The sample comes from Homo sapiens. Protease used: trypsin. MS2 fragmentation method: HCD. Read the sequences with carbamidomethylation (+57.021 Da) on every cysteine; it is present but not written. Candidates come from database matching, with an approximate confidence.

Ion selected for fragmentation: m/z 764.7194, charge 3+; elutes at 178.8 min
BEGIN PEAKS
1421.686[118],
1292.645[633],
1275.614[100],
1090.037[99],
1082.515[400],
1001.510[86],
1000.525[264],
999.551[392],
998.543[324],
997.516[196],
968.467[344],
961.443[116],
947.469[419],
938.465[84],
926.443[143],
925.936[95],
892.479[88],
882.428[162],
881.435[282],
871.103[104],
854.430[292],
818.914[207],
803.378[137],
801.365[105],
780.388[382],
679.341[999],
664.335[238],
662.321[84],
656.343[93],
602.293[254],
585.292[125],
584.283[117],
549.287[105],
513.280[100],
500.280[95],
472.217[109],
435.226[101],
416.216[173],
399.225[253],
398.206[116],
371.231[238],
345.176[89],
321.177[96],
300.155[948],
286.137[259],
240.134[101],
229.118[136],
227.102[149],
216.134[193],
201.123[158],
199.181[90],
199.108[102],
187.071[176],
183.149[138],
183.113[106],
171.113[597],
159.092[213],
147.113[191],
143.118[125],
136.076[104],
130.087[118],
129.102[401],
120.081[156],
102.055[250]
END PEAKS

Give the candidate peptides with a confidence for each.
IGEVWASKEPINSTTPFNSSK (very strong)

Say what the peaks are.
679.341: y6, 300.155: b3, 1292.645: y12, 171.113: b2, 947.469: y17(2+), 129.102: y1-H2O, 1082.515: y10, 780.388: y7, 968.467: y9, 854.430: y16(2+), 881.435: y8, 399.225: b4, 102.055: imm E, 371.231: a4, 159.092: imm W, 818.914: y15(2+), 216.134: y2-H2O, 147.113: y1, 187.071: internal GE, 416.216: internal ASKE, 201.123: internal EV-CO, 120.081: imm F, 227.102: internal EP, 229.118: internal EV, 143.118: a2, 130.087: y1-NH3, 1421.686: y13, 472.217: internal GEVW, 549.287: b10(2+), 199.108: internal TP, 1275.614: y12-NH3, 1090.037: y20(2+), 321.177: y3, 656.343: b6, 345.176: internal SKE, 662.321: y6-NH3, 938.465: y17-H2O(2+)

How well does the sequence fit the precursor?
Error -3.1 ppm vs. calculated m/z 764.7217.